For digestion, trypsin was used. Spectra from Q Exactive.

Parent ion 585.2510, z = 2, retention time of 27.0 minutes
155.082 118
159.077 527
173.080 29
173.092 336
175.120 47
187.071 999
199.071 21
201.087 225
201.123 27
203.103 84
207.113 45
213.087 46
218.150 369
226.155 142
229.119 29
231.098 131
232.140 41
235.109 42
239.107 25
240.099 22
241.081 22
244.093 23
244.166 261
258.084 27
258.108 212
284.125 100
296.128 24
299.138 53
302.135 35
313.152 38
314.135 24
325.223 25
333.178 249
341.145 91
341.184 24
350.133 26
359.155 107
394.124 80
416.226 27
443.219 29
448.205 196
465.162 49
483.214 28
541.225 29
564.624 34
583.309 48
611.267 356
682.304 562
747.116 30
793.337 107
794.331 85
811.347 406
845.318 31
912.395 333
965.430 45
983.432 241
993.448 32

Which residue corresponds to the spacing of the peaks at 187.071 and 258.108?
The observed gap, 71.037, agrees with the residue mass of alanine (A), 71.037.

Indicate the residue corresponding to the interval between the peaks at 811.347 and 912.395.
They sit 101.048 apart, and that matches threonine (T) (residue mass 101.048).

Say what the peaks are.
y2 +AK 218.150, y3 +D 333.178, y4 +D 448.205, y5 +Y 611.267, y6 +A 682.304, y7 +E 811.347, y8 +T 912.395, y9 +A 983.432, b2 +GE 187.071, b3 +A 258.108, b4 +T 359.155, y2-NH3 201.123, y7-H2O 793.337, y9-H2O++ 483.214, b3-H2O 240.099, b4-H2O 341.145, b6-H2O 541.225, a2 159.077, int(AT-H2O) 155.082, int(AT) 173.092, int(EA) 201.087, int(TE-CO) 203.103, int(AY-CO) 207.113, int(TE-H2O) 213.087, int(TE) 231.098, int(AY) 235.109, int(EAT-H2O) 284.125, int(EAT) 302.135, int(AYD) 350.133, int(YDD) 394.124, int(AYDD) 465.162

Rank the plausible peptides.
GEATEAYDDAK, very high

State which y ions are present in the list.
y2, y3, y4, y5, y6, y7, y8 and y9.